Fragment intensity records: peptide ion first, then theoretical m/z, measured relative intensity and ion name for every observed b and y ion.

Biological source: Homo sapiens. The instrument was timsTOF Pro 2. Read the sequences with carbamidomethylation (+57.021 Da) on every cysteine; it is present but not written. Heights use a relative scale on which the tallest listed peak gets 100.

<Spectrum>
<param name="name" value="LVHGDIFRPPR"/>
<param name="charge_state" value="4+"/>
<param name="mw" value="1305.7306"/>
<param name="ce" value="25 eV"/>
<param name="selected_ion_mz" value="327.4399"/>
<x>272.172 369.224 393.243 450.756 479.267 522.267 547.796 672.394 785.478 957.526</x>
<rel_int>100 47 62 86 38 24 35 33 25 15</rel_int>
<annotation>"y2+" "y3+" "y6++" "y7++" "y8++" "b5+" "y9++" "y5+" "y6+" "y8+"</annotation>
</Spectrum>

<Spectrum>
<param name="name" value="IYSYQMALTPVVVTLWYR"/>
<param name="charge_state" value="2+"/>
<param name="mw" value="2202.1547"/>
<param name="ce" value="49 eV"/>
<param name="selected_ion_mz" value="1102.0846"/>
<x>277.155 364.187 524.262 527.250 637.346 655.309 738.393 786.349 837.462 857.386 936.530 970.470 1035.599 1071.518 1132.651 1233.699 1346.783 1366.708 1417.820 1548.861 1566.824 1679.908</x>
<rel_int>31 53 51 54 33 44 35 30 30 30 37 32 40 26 65 100 20 37 30 26 12 28</rel_int>
<annotation>"b2+" "b3+" "y3+" "b4+" "y4+" "b5+" "y5+" "b6+" "y6+" "b7+" "y7+" "b8+" "y8+" "b9+" "y9+" "y10+" "y11+" "b12+" "y12+" "y13+" "b14+" "b15+"</annotation>
</Spectrum>

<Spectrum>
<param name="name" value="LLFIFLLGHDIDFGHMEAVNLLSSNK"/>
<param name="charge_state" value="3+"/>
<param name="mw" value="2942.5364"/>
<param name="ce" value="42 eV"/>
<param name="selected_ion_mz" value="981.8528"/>
<x>374.244 435.220 487.328 634.396 775.431 874.499 935.490 945.536 1013.986 1042.497 1074.579 1099.039 1155.581 1229.115 1397.783</x>
<rel_int>100 84 26 81 67 38 66 57 65 73 39 87 84 95 50</rel_int>
<annotation>"b3+" "y4+" "b4+" "b5+" "y7+" "y8+" "b16++" "y9+" "y18++" "y19++" "y10+" "y20++" "y21++" "y22++" "b12+"</annotation>
</Spectrum>